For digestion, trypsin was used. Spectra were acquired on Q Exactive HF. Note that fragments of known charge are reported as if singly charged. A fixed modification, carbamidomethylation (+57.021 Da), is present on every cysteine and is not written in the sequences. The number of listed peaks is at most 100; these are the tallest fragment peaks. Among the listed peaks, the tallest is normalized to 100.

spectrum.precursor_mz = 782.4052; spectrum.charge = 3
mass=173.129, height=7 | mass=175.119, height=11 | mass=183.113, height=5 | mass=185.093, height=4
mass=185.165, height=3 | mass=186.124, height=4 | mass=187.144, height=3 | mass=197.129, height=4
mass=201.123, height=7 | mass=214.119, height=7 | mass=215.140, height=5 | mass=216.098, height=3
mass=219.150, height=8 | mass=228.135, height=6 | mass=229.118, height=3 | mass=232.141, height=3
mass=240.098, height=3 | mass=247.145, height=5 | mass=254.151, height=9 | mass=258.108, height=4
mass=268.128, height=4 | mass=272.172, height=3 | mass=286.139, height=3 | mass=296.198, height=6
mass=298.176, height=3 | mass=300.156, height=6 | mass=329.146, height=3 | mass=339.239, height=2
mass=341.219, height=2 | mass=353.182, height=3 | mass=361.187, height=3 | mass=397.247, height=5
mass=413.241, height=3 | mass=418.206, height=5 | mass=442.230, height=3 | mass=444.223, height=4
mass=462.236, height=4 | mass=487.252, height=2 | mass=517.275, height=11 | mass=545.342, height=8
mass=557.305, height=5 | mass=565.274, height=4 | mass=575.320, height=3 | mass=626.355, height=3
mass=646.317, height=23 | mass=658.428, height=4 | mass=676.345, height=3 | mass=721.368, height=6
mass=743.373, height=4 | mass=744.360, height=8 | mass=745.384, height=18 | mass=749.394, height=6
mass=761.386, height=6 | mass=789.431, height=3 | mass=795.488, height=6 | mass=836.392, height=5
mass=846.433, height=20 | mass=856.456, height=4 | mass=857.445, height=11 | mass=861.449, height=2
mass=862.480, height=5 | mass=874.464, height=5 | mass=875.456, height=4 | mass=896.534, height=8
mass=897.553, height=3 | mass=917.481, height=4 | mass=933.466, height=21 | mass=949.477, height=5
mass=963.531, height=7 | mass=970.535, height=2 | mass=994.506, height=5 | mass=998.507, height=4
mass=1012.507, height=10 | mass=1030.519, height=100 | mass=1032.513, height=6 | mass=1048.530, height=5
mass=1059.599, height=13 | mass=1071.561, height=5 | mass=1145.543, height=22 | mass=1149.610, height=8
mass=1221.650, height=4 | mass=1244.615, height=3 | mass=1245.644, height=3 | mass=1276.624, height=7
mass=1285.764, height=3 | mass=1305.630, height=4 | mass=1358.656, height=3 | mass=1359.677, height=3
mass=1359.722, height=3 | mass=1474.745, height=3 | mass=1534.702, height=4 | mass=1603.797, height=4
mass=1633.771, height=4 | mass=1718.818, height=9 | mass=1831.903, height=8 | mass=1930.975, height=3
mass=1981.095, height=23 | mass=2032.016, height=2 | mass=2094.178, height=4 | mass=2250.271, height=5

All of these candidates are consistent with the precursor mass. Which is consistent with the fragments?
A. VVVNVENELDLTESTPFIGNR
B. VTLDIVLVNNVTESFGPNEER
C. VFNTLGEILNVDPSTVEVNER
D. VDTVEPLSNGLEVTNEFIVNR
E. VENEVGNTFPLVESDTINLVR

The answer is VFNTLGEILNVDPSTVEVNER, option C. In terms of matched b and y ions, the counts are 1 for A, 3 for B, 18 for C, 3 for D and 2 for E.

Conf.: 99%
Matched peaks: internal TV-CO (173.129); y1 (175.119); internal TV-H2O (183.113); internal PS (185.093); internal NV-CO (186.124); internal TL-CO (187.144); internal TL-H2O (197.129); internal TV (201.123); internal NV (214.119); internal TL (215.140); internal NT (216.098); a2 (219.150); internal LN (228.135); internal VE (229.118); b2 (247.145); internal PST-H2O (268.128); internal PST (286.139); internal LGE (300.156); internal NVD (329.146); internal ILN (341.219); b3 (361.187); internal LGEI (413.241); y3 (418.206); internal LNVD (442.230); b4-H2O (444.223); b4 (462.236); y4 (517.275); b5-H2O (557.305); b5 (575.320); y5 (646.317); b7-H2O (743.373); b7-NH3 (744.360); y6 (745.384); b7 (761.386); y7 (846.433); b8-H2O (856.456); y15++ (857.445); b8 (874.464); y8 (933.466); b9-NH3 (970.535); y9-H2O (1012.507); y9 (1030.519); y10 (1145.543); y11 (1244.615); y12 (1358.656)